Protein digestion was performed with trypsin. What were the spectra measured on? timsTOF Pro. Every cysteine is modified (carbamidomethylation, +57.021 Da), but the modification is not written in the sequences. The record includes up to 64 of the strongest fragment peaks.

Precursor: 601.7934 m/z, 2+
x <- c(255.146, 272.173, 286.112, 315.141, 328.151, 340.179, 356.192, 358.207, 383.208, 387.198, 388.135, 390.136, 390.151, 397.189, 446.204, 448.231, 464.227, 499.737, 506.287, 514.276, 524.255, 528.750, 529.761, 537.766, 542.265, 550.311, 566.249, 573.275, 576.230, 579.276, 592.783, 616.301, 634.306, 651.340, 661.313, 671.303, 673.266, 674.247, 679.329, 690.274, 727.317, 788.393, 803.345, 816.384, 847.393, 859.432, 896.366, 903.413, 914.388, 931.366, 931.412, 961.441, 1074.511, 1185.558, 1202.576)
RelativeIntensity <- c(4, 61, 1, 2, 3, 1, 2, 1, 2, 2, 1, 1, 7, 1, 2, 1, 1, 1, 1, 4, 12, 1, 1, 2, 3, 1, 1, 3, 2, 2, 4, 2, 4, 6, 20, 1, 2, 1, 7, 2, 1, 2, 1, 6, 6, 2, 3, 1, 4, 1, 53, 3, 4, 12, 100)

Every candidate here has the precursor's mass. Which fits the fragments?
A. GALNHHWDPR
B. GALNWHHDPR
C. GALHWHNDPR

B
Count of matched b and y ions: 10 for A, 14 for B and 8 for C.

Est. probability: 99%
Explained peaks:
* 1202.576 = precursor
* 272.173 = y2
* 931.412 = b8
* 661.313 = y5
* 524.255 = y4
* 390.151 = internal-HHD
* 679.329 = b6
* 816.384 = b7
* 847.393 = y6
* 514.276 = a5
* 255.146 = y2-NH3
* 592.783 = precursor-H2O^2
* 1074.511 = y8
* 914.388 = b8-NH3
* 542.265 = b5
* 573.275 = y9^2
* 961.441 = y7
* 788.393 = a7
* 576.230 = internal-WHHD
* 537.766 = y8^2
* 387.198 = y3
* 356.192 = b4
* 528.750 = y8-H2O^2
* 903.413 = a8